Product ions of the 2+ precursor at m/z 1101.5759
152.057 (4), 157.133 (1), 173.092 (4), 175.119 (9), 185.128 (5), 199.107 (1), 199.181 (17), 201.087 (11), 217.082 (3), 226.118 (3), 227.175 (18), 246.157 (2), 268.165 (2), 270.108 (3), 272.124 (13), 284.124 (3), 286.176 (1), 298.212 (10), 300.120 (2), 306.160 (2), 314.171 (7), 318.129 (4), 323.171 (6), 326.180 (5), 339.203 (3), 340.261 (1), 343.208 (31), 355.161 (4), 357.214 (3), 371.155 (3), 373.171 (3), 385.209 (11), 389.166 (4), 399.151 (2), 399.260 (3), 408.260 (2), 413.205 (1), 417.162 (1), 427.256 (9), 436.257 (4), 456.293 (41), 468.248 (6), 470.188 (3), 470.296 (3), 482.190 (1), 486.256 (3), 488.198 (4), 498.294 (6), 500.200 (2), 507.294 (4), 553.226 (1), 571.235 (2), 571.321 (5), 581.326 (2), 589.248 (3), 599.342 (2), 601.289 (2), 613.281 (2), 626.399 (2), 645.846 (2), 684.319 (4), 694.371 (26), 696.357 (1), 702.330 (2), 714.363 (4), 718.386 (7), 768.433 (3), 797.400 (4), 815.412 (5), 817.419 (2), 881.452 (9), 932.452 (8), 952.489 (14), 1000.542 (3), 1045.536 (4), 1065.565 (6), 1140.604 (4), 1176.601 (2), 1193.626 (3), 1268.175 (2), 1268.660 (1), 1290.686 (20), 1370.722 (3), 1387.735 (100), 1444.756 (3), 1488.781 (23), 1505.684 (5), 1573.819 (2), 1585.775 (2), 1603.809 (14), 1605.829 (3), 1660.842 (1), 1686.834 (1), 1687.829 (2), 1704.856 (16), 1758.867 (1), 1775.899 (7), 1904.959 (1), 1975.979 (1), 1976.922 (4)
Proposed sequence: IIAEATDTPPQIAYFDIPAR
Posterior probability: 99%
Error: +0.2 ppm; Explained intensity: 82%; Source protein: Precorrin-6A synthase [deacetylating] (cobF, Q5LPH4); Residues: 50-69; Species: Ruegeria pomeroyi; Neutral mass: 2201.137 Da; Order taken from the database: none
Marked peaks:
175.119 y1
246.157 y2
343.208 y3
456.293 y4
571.321 y5
718.386 y6
881.452 y7
952.489 y8
1065.565 y9
1193.626 y10
1290.686 y11
645.846 y11^2+
1387.735 y12
694.371 y12^2+
1488.781 y13
1603.809 y14
1704.856 y15
1775.899 y16
1904.959 y17
1975.979 y18
227.175 b2
298.212 b3
427.256 b4
498.294 b5
599.342 b6
714.363 b7
815.412 b8
326.180 y3-NH3
1176.601 y10-NH3
1370.722 y12-NH3
1686.834 y15-H2O
1687.829 y15-NH3
1758.867 y16-NH3
581.326 b6-H2O
696.357 b7-H2O
797.400 b8-H2O
199.181 a2
399.260 a4
470.296 a5
157.133 int. IA-CO
173.092 int. AT
185.128 int. IA
199.107 int. TP
201.087 int. AE
217.082 int. TD
226.118 int. PQ
272.124 int. AEA
300.120 int. TDT-H2O
314.171 int. IAE
318.129 int. TDT
323.171 int. PPQ
339.203 int. PQI
373.171 int. AEAT
385.209 int. IAEA
389.166 int. ATDT
417.162 int. EATD
436.257 int. PPQI
507.294 int. PPQIA

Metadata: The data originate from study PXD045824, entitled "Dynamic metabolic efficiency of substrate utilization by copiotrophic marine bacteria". The study covers Alteromonas macleodii and Ruegeria pomeroyi DSS-3. Proteolysis was carried out with trypsin. Instrument for these spectra: Orbitrap Fusion.